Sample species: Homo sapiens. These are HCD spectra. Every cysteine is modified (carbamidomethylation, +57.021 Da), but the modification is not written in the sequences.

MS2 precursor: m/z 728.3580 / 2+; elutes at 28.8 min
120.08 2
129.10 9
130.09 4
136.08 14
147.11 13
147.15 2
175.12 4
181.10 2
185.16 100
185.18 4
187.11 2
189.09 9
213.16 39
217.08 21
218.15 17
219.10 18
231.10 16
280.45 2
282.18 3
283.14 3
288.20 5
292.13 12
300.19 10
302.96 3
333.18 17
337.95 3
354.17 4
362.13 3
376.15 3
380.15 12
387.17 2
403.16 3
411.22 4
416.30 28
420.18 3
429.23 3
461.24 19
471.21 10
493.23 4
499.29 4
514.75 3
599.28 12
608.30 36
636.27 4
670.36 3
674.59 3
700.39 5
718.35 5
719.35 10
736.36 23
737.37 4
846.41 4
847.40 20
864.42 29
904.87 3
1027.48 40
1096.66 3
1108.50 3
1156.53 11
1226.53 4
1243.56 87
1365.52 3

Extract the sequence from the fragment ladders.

The 2+ precursor at m/z 728.3580 corresponds to a neutral mass of 1454.701 Da.

Series: y; read from: C-terminus; start: water plus a proton (19.018):
y1 147.11: +128.09 = K
y2 218.15: +71.04 = A
y3 333.18: +115.03 = D
y4 461.24: +128.06 = Q
y5 608.30: +147.06 = F
y6 736.36: +128.06 = Q
y7 864.42: +128.06 = Q
y8 1027.48: +163.06 = Y
y9 1156.53: +129.05 = E
y10 1243.56: +87.03 = S
Last y ion to MH+: 212.15 = a gap, perhaps L/I + V

b-ion ladder, read starting at the N-terminus, from a single proton (1.007):
b2 213.16: +212.15 = a gap, perhaps L/I + V
b3 300.19: +87.03 = S
b4 429.23: +129.04 = E

Reading, N- to C-terminus: {212.15}SEYQQFQDAK (unresolved stretches are given as masses).

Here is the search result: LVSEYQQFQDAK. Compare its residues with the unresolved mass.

Gap 212.15 -> LV (212.152)
Total: 1454.704 Da calculated, 1454.701 Da from the precursor.

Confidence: very strong
Ions assigned: 120.08: imm(F), 129.10: y1-H2O+, 130.09: y1-NH3+, 136.08: imm(Y), 147.11: y1+, 185.16: a2+, 187.11: internal-VS, 189.09: internal-SE-CO, 213.16: b2+, 217.08: internal-SE, 218.15: y2+, 282.18: b3-H2O+, 292.13: internal-YQ, 300.19: b3+, 333.18: y3+, 362.13: internal-SEY-H2O, 380.15: internal-SEY, 411.22: b4-H2O+, 429.23: b4+, 461.24: y4+, 608.30: y5+, 718.35: y6-H2O+, 719.35: p-H2O++, 736.36: y6+, 846.41: y7-H2O+, 847.40: y7-NH3+, 864.42: y7+, 1027.48: y8+, 1156.53: y9+, 1226.53: y10-NH3+, 1243.56: y10+